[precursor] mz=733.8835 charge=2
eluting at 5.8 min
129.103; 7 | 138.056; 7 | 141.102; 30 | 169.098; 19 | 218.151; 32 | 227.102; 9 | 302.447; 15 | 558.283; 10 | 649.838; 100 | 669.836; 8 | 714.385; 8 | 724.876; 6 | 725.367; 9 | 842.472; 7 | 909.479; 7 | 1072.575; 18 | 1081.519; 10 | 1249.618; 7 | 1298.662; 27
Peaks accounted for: 218.151 is y2 +AK, 558.283 is y5 +PQD, 714.385 is y6 +R, 842.472 is y7 +K, 1072.575 is y9 +TE, 1298.662 is y11 +PE, 649.838 is y11^2, 169.098 is b2 +PA, 909.479 is b8, 1249.618 is b11 +PQD, 129.103 is y1-H2O, 141.102 is a2, 724.876 is parent-H2O^2, 725.367 is parent-NH3^2, 227.102 is int(PE)
Peptide: PAPETEKRPQDAK
Certainty: 99%
Molecular formula: C62H103N19O22; Precursor error: -0.0 ppm; Bond coverage: 6 of 12; Source protein: Complement C3 (C3, P01024); Location: 1369-1381; Neutral mass: 1465.752 Da

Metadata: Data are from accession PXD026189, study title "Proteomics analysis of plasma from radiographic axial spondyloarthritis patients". Derived from Homo sapiens. Conditions of this sample: material: depleted plasma; treatment: adalimumab; clinical group: axial spondyloarthritis, non-responder. Digestion was done with trypsin. Mass spectrometer used: Q Exactive HF.